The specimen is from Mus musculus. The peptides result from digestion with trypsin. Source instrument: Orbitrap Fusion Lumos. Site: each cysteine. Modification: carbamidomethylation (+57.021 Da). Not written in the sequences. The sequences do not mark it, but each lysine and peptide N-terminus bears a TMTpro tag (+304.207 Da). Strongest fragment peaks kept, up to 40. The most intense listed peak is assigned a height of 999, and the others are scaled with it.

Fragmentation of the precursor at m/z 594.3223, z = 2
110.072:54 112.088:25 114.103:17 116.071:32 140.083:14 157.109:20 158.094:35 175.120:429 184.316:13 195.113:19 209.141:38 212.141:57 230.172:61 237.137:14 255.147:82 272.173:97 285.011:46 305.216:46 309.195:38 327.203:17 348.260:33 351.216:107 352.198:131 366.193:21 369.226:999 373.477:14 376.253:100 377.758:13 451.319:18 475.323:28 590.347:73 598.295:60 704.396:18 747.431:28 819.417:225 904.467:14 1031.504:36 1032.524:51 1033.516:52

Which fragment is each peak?
112.09 -> imm R-NH3, 157.11 -> y1-H2O, 158.09 -> y1-NH3, 175.12 -> y1, 195.11 -> PP internal, 255.15 -> y2-NH3, 272.17 -> y2, 305.22 -> intact tag, 348.26 -> a1, 351.22 -> y3-H2O, 352.20 -> y3-NH3, 369.23 -> y3, 376.25 -> b1, 475.32 -> b2, 590.35 -> b3, 598.30 -> y6, 704.40 -> b5, 819.42 -> b6

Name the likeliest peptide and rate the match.
- AVDGGDPPR 99%

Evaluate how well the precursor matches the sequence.
From the calculated m/z, 594.3206, an error of +2.8 ppm follows.